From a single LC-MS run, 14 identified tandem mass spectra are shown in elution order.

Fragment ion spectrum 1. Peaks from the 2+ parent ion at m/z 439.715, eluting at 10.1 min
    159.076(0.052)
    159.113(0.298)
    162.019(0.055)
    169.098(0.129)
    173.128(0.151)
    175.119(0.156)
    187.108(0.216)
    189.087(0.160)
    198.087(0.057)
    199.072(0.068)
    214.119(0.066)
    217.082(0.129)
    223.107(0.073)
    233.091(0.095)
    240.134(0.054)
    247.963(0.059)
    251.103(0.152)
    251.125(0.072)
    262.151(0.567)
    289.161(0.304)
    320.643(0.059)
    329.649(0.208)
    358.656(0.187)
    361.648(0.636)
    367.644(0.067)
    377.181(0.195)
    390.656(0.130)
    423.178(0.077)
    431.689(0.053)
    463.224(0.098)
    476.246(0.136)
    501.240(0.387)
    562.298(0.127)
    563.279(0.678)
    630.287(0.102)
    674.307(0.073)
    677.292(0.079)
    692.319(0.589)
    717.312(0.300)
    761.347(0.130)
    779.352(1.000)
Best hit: VSESVDSR, probability 0.99
Matched intensity: 55% | Cleavages seen: 7 of 7
Ion assignments:
* 175.119 = y1
* 262.151 = y2
* 377.181 = y3
* 476.246 = y4
* 563.279 = y5
* 692.319 = y6
* 779.352 = y7
* 187.108 = b2
* 674.307 = y6-H2O
* 761.347 = y7-H2O
* 169.098 = b2-H2O
* 159.113 = a2
* 189.087 = internal SE-CO
* 199.072 = internal SE-H2O
* 217.082 = internal SE

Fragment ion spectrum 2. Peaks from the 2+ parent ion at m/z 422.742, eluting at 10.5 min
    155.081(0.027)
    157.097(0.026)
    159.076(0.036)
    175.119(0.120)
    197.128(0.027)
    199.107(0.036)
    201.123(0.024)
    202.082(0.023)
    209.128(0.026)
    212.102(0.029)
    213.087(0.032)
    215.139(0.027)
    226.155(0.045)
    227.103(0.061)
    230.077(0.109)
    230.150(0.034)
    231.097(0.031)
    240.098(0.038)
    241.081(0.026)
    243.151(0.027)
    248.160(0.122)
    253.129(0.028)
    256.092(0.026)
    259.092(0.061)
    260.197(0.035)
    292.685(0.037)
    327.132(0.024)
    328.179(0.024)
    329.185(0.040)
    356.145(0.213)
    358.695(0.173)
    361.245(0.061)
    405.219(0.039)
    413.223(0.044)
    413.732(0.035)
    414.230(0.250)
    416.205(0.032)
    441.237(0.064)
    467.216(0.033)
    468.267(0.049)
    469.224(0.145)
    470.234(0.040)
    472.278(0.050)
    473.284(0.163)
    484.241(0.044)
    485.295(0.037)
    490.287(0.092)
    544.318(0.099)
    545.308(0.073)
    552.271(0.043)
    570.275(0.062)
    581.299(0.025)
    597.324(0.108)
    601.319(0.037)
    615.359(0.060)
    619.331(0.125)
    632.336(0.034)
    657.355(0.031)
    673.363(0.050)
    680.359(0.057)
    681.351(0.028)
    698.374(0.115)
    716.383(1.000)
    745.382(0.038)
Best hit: KPEEITK, probability 0.99
Matched intensity: 63% | Cleavages seen: 6 of 6
Ion assignments:
* 248.160 = y2
* 361.245 = y3
* 490.287 = y4
* 619.331 = y5
* 716.383 = y6
* 358.695 = y6++
* 226.155 = b2
* 484.241 = b4
* 597.324 = b5
* 698.374 = b6
* 230.150 = y2-H2O
* 472.278 = y4-H2O
* 601.319 = y5-H2O
* 209.128 = b2-NH3
* 467.216 = b4-NH3
* 680.359 = b6-H2O
* 681.351 = b6-NH3
* 413.732 = precursor-H2O++
* 414.230 = precursor-NH3++
* 197.128 = internal IT-H2O
* 199.107 = internal PE-CO
* 215.139 = internal IT
* 227.103 = internal PE
* 231.097 = internal EE-CO
* 241.081 = internal EE-H2O
* 259.092 = internal EE
* 356.145 = internal PEE
* 570.275 = internal PEEIT

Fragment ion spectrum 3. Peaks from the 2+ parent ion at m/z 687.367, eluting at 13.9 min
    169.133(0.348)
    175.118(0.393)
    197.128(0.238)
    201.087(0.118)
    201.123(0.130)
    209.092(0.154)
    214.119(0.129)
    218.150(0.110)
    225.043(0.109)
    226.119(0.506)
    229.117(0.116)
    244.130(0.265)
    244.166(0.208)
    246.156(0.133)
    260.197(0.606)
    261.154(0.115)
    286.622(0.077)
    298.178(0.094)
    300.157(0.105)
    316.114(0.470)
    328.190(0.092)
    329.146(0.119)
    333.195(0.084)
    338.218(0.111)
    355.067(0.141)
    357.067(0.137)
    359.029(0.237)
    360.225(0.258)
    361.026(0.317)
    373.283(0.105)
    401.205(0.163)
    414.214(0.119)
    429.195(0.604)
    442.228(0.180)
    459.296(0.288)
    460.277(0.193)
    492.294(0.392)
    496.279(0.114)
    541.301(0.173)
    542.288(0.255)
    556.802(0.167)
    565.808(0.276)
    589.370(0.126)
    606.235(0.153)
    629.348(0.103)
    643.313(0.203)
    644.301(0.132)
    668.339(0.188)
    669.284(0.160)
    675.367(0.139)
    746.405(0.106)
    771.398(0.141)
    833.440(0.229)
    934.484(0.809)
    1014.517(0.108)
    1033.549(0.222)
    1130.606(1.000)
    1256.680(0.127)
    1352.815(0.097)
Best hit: DKPVTSATVDVNK, probability 0.99
Matched intensity: 35% | Cleavages seen: 8 of 12
Ion assignments:
* 261.154 = y2
* 360.225 = y3
* 675.367 = y6
* 746.405 = y7
* 833.440 = y8
* 934.484 = y9
* 1033.549 = y10
* 1130.606 = y11
* 565.808 = y11++
* 244.130 = b2
* 541.301 = b5
* 1014.517 = b10
* 556.802 = y11-H2O++
* 226.119 = b2-H2O
* 298.178 = internal PVT
* 329.146 = internal DVN

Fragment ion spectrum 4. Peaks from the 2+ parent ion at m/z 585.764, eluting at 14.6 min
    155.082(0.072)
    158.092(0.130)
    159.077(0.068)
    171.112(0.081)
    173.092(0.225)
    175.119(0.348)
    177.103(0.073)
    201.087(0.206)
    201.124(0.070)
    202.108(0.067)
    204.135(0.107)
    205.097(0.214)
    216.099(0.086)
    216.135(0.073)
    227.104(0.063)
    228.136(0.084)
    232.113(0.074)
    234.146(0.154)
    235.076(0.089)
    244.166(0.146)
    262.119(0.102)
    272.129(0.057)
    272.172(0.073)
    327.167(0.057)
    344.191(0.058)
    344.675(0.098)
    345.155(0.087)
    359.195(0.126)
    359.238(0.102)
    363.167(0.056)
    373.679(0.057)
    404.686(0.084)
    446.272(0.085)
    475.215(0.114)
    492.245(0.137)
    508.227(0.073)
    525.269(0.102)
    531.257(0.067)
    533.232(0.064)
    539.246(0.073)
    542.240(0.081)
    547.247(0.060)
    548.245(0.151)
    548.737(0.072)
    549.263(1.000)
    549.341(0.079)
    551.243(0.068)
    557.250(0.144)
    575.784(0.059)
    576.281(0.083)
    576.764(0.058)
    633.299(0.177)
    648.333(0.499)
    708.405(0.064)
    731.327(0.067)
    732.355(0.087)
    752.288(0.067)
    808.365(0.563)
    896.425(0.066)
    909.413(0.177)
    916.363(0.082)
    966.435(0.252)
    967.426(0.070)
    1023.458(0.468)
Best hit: FGGTC[Carbamidomethyl]VGTSER, probability 0.99
Matched intensity: 53% | Cleavages seen: 8 of 10
Ion assignments:
* 175.119 = y1
* 492.245 = y4
* 549.263 = y5
* 648.333 = y6
* 808.365 = y7
* 404.686 = y7++
* 909.413 = y8
* 966.435 = y9
* 1023.458 = y10
* 205.097 = b2
* 262.119 = b3
* 363.167 = b4
* 158.092 = y1-NH3
* 475.215 = y4-NH3
* 531.257 = y5-H2O
* 345.155 = b4-H2O
* 177.103 = a2
* 576.764 = precursor-H2O++
* 159.077 = internal GT
* 216.099 = internal GGT

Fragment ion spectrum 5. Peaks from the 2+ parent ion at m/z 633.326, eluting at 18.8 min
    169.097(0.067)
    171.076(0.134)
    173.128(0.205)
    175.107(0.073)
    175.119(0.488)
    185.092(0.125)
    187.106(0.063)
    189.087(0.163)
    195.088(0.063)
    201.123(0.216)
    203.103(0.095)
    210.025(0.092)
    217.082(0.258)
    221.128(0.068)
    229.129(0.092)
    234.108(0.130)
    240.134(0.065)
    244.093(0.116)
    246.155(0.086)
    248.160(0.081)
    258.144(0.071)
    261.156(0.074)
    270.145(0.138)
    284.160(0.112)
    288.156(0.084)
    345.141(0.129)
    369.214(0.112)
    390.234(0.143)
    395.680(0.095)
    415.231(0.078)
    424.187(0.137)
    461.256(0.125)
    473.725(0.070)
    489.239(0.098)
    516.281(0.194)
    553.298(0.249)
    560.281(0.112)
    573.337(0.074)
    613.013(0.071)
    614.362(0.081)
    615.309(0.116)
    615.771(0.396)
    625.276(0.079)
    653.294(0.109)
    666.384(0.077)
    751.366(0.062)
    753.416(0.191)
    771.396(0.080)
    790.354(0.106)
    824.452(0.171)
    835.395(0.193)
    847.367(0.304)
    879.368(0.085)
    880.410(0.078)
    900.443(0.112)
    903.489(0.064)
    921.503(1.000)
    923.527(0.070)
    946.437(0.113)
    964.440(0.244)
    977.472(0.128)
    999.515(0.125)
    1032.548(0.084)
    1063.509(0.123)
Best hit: TDQPASLYAATK, probability 0.90
Matched intensity: 34% | Cleavages seen: 8 of 11
Ion assignments:
* 248.160 = y2
* 390.234 = y4
* 553.298 = y5
* 666.384 = y6
* 753.416 = y7
* 824.452 = y8
* 921.503 = y9
* 461.256 = y9++
* 217.082 = b2
* 345.141 = b3
* 903.489 = y9-H2O
* 516.281 = y10-H2O++
* 424.187 = b4-H2O
* 189.087 = a2
* 369.214 = internal PASL

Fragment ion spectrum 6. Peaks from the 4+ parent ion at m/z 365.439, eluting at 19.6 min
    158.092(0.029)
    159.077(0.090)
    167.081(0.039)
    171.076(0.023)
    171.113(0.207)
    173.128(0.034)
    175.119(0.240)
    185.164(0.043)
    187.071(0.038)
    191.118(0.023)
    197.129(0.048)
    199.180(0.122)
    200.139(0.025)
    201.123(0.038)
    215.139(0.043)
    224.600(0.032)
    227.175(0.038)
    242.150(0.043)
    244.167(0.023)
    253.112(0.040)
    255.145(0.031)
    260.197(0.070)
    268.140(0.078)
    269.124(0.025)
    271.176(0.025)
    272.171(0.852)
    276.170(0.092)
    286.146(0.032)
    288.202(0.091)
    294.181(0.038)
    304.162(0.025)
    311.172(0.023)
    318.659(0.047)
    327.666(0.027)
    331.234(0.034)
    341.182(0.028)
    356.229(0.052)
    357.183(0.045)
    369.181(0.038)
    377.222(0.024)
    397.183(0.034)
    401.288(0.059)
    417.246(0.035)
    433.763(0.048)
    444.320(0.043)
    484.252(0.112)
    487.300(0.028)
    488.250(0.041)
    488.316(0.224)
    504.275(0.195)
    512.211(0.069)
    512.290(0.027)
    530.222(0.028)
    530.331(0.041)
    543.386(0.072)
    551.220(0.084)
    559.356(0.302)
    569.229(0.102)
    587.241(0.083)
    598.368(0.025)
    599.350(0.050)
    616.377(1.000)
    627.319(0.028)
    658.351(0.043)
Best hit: EREDGLFKPDPR, probability 0.99
Matched intensity: 31% | Cleavages seen: 5 of 11
Ion assignments:
* 175.119 = y1
* 272.171 = y2
* 484.252 = y4
* 530.222 = b4
* 587.241 = b5
* 488.250 = b8++
* 158.092 = y1-NH3
* 255.145 = y2-NH3
* 268.140 = b2-H2O
* 269.124 = b2-NH3
* 397.183 = b3-H2O
* 512.211 = b4-H2O
* 569.229 = b5-H2O
* 341.182 = internal KPD

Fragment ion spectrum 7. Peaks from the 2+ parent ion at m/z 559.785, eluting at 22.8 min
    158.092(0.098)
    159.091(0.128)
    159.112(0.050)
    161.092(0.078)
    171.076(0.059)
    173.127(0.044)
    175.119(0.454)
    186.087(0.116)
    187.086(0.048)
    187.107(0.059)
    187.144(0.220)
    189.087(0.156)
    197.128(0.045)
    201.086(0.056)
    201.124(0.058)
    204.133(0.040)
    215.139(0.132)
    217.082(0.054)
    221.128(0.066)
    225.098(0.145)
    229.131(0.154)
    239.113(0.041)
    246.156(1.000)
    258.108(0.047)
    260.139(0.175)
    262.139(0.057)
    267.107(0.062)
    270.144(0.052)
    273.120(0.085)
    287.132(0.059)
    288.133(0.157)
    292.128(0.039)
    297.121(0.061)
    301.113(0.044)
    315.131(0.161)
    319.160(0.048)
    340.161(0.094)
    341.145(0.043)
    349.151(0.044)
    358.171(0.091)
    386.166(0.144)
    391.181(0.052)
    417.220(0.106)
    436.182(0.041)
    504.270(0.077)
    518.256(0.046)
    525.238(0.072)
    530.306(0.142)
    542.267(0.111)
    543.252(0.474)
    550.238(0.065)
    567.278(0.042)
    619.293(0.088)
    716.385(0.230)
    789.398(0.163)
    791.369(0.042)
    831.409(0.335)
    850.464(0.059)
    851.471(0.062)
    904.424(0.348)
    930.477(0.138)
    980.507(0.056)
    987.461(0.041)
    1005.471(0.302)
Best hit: TSVDWINQR, probability 0.99
Matched intensity: 25% | Cleavages seen: 6 of 8
Ion assignments:
* 175.119 = y1
* 417.220 = y3
* 530.306 = y4
* 716.385 = y5
* 831.409 = y6
* 930.477 = y7
* 189.087 = b2
* 158.092 = y1-NH3
* 171.076 = b2-H2O
* 270.144 = b3-H2O
* 161.092 = a2
* 159.091 = W immonium

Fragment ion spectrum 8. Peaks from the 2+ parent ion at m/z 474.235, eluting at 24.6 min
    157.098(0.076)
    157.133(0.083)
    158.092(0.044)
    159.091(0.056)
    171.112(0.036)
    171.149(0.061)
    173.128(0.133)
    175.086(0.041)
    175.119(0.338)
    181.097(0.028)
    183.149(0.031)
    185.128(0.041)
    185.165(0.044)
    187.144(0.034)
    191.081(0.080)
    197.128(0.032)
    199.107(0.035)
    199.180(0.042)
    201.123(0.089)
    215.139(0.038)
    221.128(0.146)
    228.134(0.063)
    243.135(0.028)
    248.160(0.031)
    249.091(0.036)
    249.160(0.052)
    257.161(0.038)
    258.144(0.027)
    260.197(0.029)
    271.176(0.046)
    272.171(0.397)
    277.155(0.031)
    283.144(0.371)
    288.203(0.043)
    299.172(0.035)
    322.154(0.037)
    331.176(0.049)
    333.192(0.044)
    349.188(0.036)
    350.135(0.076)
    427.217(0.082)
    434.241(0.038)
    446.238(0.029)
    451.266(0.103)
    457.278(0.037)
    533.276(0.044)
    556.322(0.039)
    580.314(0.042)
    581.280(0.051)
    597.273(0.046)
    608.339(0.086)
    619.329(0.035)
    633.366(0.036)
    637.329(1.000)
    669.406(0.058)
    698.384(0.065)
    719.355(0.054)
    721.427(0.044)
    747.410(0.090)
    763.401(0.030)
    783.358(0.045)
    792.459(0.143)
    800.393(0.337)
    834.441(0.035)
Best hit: FYGEYLR, probability 0.99
Matched intensity: 45% | Cleavages seen: 6 of 6
Ion assignments:
* 175.119 = y1
* 288.203 = y2
* 451.266 = y3
* 580.314 = y4
* 637.329 = y5
* 800.393 = y6
* 158.092 = y1-NH3
* 271.176 = y2-NH3
* 434.241 = y3-NH3
* 283.144 = a2
* 249.160 = internal YL-CO
* 277.155 = internal YL
* 350.135 = internal YGE

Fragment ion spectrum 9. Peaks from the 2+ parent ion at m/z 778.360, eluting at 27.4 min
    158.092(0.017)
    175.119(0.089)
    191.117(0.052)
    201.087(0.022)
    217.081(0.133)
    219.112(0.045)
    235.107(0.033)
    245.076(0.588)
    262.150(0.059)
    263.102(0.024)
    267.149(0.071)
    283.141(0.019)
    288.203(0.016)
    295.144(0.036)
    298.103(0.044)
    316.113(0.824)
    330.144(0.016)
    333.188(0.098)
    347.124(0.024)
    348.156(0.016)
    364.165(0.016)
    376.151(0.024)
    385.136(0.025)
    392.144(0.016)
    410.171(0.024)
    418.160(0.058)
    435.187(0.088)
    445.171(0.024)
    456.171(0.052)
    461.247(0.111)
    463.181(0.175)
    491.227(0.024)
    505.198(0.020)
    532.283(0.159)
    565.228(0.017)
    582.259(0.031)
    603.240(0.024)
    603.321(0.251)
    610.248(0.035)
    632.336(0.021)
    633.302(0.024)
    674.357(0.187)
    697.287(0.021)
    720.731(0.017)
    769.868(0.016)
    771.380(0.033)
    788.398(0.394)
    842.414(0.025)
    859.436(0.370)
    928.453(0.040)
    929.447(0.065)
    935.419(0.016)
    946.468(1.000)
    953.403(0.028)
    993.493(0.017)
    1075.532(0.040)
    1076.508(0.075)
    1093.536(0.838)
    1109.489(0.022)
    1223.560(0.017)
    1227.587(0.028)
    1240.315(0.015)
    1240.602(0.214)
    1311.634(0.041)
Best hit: DEAFFSANAAAQASR, probability 0.99
Matched intensity: 91% | Cleavages seen: 13 of 14
Ion assignments:
* 175.119 = y1
* 262.150 = y2
* 333.188 = y3
* 461.247 = y4
* 532.283 = y5
* 603.321 = y6
* 674.357 = y7
* 788.398 = y8
* 859.436 = y9
* 946.468 = y10
* 1093.536 = y11
* 1240.602 = y12
* 1311.634 = y13
* 245.076 = b2
* 316.113 = b3
* 463.181 = b4
* 610.248 = b5
* 697.287 = b6
* 953.403 = b9
* 158.092 = y1-NH3
* 771.380 = y8-NH3
* 842.414 = y9-NH3
* 928.453 = y10-H2O
* 929.447 = y10-NH3
* 1075.532 = y11-H2O
* 1076.508 = y11-NH3
* 298.103 = b3-H2O
* 445.171 = b4-H2O
* 217.081 = a2
* 435.187 = a4
* 191.117 = internal AF-CO
* 201.087 = internal EA
* 219.112 = internal AF
* 235.107 = internal FS
* 267.149 = internal FF-CO
* 295.144 = internal FF
* 330.144 = internal EAF-H2O
* 348.156 = internal EAF

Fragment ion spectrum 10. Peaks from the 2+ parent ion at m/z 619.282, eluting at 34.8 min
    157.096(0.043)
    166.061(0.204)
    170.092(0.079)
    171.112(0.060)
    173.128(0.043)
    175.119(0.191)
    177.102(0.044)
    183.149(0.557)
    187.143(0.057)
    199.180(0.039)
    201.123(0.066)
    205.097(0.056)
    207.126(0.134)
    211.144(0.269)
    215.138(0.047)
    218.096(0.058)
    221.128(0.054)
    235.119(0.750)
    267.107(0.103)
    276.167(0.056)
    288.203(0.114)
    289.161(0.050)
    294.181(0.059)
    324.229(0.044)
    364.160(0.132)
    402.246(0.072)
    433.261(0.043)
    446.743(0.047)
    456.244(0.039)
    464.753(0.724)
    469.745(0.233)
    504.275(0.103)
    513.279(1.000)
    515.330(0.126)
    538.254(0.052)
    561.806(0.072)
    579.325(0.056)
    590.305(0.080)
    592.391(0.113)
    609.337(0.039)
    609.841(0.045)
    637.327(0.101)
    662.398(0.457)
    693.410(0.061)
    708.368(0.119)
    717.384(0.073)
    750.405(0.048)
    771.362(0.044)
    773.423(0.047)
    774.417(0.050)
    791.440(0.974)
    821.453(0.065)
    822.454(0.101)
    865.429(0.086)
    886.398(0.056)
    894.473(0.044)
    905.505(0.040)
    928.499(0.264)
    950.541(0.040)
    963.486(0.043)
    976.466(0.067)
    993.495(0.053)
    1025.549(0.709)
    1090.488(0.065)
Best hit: FGFDEAFNYK, probability 0.90
Matched intensity: 3% | Cleavages seen: 4 of 9
Ion assignments:
* 771.362 = y6
* 886.398 = y7
* 1090.488 = y9
* 205.097 = b2
* 177.102 = a2
Probable co-eluting peptide: NMQDLVEDFK/2 at m/z 619.79, with y2 294.181, y4 538.254, y6 750.405, y7 865.429, y8 993.495

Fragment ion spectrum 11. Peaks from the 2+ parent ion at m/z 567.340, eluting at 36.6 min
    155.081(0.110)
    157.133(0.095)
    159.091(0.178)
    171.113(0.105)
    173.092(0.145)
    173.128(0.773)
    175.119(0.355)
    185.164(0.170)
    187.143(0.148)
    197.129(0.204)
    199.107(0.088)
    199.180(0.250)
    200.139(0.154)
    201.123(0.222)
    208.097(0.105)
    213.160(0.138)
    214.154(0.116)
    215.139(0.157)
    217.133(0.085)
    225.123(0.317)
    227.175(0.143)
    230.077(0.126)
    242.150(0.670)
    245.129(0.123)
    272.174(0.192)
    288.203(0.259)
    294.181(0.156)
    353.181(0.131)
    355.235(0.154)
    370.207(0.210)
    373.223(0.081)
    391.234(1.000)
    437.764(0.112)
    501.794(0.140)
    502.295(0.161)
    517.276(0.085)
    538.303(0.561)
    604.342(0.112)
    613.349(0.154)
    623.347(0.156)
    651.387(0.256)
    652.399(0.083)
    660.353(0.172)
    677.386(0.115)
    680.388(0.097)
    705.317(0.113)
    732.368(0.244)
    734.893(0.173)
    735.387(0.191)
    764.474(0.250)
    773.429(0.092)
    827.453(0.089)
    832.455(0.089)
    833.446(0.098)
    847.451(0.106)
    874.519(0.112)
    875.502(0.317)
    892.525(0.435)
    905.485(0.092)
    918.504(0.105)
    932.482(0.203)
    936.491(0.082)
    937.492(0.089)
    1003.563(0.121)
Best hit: LQQIIFPFK, probability 0.99
Matched intensity: 39% | Cleavages seen: 6 of 8
Ion assignments:
* 294.181 = y2
* 391.234 = y3
* 538.303 = y4
* 651.387 = y5
* 764.474 = y6
* 892.525 = y7
* 242.150 = b2
* 370.207 = b3
* 373.223 = y3-H2O
* 875.502 = y7-NH3
* 1003.563 = y8-NH3
* 225.123 = b2-NH3
* 353.181 = b3-NH3
* 214.154 = a2
* 355.235 = internal QII

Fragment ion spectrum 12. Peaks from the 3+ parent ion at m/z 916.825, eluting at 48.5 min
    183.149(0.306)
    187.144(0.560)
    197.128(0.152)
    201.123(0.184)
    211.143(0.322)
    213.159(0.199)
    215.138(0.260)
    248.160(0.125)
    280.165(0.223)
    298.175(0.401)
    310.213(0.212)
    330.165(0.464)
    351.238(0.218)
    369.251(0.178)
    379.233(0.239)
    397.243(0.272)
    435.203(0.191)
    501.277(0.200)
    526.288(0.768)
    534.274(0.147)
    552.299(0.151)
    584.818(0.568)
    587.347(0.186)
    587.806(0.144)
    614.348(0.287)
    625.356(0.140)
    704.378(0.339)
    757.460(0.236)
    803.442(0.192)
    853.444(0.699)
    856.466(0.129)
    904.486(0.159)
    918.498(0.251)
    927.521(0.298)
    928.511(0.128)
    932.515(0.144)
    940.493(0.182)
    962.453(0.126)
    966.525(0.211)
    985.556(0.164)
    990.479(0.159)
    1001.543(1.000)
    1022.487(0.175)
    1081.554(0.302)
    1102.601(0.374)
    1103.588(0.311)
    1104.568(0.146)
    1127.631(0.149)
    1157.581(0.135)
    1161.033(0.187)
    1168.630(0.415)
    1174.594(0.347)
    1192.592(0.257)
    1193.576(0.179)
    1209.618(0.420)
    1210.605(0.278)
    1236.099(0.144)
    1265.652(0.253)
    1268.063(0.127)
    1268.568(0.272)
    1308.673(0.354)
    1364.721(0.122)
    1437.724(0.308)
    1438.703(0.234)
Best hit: VLIENIEEYAPIVYTPTVGLVC[Carbamidomethyl]QK, probability 0.99
Matched intensity: 31% | Cleavages seen: 12 of 23
Ion assignments:
* 435.203 = y3
* 534.274 = y4
* 704.378 = y6
* 803.442 = y7
* 904.486 = y8
* 1001.543 = y9
* 501.277 = y9++
* 1102.601 = y10
* 1265.652 = y11
* 1364.721 = y12
* 213.159 = b2
* 940.493 = b8
* 1174.594 = b10
* 1081.554 = y19-H2O++
* 552.299 = b5-NH3
* 1157.581 = b10-NH3
* 280.165 = internal PTV-H2O
* 298.175 = internal PTV
* 310.213 = internal PIV
* 369.251 = internal VGLV

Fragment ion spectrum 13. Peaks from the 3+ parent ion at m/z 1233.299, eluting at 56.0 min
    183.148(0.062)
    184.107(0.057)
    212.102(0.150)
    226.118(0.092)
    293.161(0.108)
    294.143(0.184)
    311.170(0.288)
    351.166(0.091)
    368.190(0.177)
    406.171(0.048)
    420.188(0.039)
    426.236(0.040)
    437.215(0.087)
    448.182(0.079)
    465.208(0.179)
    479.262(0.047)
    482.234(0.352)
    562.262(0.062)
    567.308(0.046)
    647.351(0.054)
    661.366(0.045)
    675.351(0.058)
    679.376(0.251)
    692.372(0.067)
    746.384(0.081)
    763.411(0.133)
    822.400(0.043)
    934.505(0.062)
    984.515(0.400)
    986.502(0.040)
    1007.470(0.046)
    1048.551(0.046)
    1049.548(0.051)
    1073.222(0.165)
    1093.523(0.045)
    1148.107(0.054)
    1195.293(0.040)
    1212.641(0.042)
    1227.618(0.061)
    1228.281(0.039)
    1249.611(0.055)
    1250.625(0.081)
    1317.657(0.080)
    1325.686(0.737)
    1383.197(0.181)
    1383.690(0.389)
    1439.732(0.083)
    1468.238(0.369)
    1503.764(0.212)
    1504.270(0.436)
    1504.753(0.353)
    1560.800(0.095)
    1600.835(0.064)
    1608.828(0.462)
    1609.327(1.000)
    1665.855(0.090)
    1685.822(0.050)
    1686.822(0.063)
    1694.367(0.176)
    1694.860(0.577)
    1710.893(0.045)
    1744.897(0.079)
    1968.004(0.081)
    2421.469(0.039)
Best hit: NPVGNPLAGIDPEEIVDTRPYTNLLSQFITGNSR, probability 0.90
Matched intensity: 77% | Cleavages seen: 15 of 33
Ion assignments:
* 647.351 = y6
* 675.351 = y12++
* 1710.893 = y15
* 1968.004 = y17
* 984.515 = y17++
* 1148.107 = y20++
* 1212.641 = y21++
* 1325.686 = y23++
* 1383.197 = y24++
* 1439.732 = y25++
* 1468.238 = y26++
* 1503.764 = y27++
* 1608.828 = y29++
* 1665.855 = y30++
* 1694.367 = y31++
* 212.102 = b2
* 311.170 = b3
* 368.190 = b4
* 482.234 = b5
* 692.372 = b7
* 763.411 = b8
* 1048.551 = b11
* 1685.822 = y31-NH3++
* 293.161 = b3-H2O
* 294.143 = b3-NH3
* 351.166 = b4-NH3
* 465.208 = b5-NH3
* 562.262 = b6-NH3
* 746.384 = b8-NH3
* 184.107 = a2
* 1227.618 = precursor-NH3+++
* 1049.548 = b11 isotope
* 1383.690 = y24++ isotope
* 1504.270 = y27++ isotope
* 1609.327 = y29++ isotope
* 1694.860 = y31++ isotope

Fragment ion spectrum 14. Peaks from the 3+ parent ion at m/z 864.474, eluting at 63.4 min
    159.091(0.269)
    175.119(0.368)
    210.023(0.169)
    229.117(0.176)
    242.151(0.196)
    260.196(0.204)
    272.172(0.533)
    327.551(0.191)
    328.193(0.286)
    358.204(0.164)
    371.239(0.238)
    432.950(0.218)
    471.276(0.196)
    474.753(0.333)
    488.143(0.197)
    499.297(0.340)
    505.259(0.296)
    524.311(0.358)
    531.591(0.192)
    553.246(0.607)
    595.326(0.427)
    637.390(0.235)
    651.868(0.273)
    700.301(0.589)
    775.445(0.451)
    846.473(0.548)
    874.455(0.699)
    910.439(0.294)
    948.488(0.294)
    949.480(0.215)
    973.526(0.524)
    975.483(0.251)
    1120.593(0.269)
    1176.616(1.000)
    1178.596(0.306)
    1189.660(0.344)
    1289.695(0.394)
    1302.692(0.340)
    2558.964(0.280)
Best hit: IGHLGNLNELQLLGC[Carbamidomethyl]LAGVEMVLK, probability 0.90
Matched intensity: 35% | Cleavages seen: 7 of 23
Ion assignments:
* 260.196 = y2
* 775.445 = y7
* 846.473 = y8
* 1176.616 = y11
* 1289.695 = y12
* 948.488 = b9
* 474.753 = b9++
* 595.326 = b11++
* 1302.692 = b12
* 651.868 = b12++
* 471.276 = y9-H2O++
* 242.151 = internal LAG
Probable co-eluting peptide: AVPC[Carbamidomethyl]DDLVPLVVDLLVNNFGAVPR/3 at m/z 864.80, with y1 175.119, y2 272.172, y3 371.239, y5 499.297, y8 874.455, y9 973.526

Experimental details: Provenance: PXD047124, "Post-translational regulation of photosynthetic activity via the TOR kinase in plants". The sample material stems from Nicotiana benthamiana. Sample conditions: material: leaf; treatment: biotin labelling; time: 2 h; extract: streptavidin enrichment of biotinylated proteins. Enzyme: trypsin. Fragment spectra were generated by HCD and measured on Q Exactive.